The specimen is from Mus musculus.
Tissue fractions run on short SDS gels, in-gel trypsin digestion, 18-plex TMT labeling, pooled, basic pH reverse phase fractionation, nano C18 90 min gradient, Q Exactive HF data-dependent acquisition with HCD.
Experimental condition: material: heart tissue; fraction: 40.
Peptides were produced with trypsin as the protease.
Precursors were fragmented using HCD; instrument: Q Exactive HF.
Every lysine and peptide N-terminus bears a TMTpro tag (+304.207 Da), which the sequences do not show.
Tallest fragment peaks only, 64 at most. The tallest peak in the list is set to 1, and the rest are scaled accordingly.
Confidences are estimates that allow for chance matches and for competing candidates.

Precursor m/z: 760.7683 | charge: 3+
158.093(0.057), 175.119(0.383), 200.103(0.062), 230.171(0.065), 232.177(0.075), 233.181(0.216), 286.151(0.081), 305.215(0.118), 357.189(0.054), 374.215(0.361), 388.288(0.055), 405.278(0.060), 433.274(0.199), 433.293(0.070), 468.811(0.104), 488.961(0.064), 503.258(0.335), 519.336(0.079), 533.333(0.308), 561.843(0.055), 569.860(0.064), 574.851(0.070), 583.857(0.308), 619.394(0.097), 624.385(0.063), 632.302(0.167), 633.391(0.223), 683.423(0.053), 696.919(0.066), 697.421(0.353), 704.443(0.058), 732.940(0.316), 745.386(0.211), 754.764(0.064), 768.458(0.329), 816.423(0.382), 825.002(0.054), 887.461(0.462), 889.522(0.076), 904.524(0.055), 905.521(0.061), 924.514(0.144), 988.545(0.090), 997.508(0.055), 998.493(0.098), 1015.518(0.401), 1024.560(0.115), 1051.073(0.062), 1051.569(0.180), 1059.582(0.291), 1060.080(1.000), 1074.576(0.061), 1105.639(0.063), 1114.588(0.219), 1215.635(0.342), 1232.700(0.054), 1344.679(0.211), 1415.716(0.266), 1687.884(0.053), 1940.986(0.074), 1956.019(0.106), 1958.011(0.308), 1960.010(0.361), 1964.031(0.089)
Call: QKAETVQAALEEAQR (secure, 99%)
Mods: only the fixed ones
Chemical formula: C85[13C]14H168N24[15N]4O32
Mass error: +4.4 ppm
Bond coverage: 13 of 14
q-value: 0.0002
Observed mass: 2279.283 Da
Fragment ions:
158.093(0.057) [y1-NH3], 175.119(0.383) [y1], 200.103(0.062) [internal QA], 230.171(0.065) [none], 232.177(0.075) [none], 233.181(0.216) [none], 286.151(0.081) [y2-NH3], 305.215(0.118) [whole tag], 357.189(0.054) [y3-NH3], 374.215(0.361) [y3], 388.288(0.055) [none], 405.278(0.060) [a1], 433.274(0.199) [b1], 433.293(0.070) [b2++], 468.811(0.104) [b3++], 488.961(0.064) [none], 503.258(0.335) [y4], 519.336(0.079) [none], 533.333(0.308) [b4++], 561.843(0.055) [none], 569.860(0.064) [none], 574.851(0.070) [b5-H2O++], 583.857(0.308) [b5++], 619.394(0.097) [none], 624.385(0.063) [b6-H2O++], 632.302(0.167) [y5], 633.391(0.223) [b6++], 683.423(0.053) [none], 696.919(0.066) [none], 697.421(0.353) [b7++], 704.443(0.058) [none], 732.940(0.316) [b8++], 745.386(0.211) [y6], 754.764(0.064) [p-H2O+++], 768.458(0.329) [b9++], 816.423(0.382) [y7], 825.002(0.054) [b10++], 887.461(0.462) [y8], 889.522(0.076) [b11++], 904.524(0.055) [none], 905.521(0.061) [none], 924.514(0.144) [y14++], 988.545(0.090) [none], 997.508(0.055) [y9-H2O], 998.493(0.098) [y9-NH3], 1015.518(0.401) [y9], 1024.560(0.115) [none], 1051.073(0.062) [none], 1051.569(0.180) [none], 1059.582(0.291) [none], 1060.080(1.000) [none], 1074.576(0.061) [none], 1105.639(0.063) [none], 1114.588(0.219) [y10], 1215.635(0.342) [y11], 1232.700(0.054) [none], 1344.679(0.211) [y12], 1415.716(0.266) [y13], 1687.884(0.053) [none], 1940.986(0.074) [none], 1956.019(0.106) [none], 1958.011(0.308) [none], 1960.010(0.361) [none], 1964.031(0.089) [none]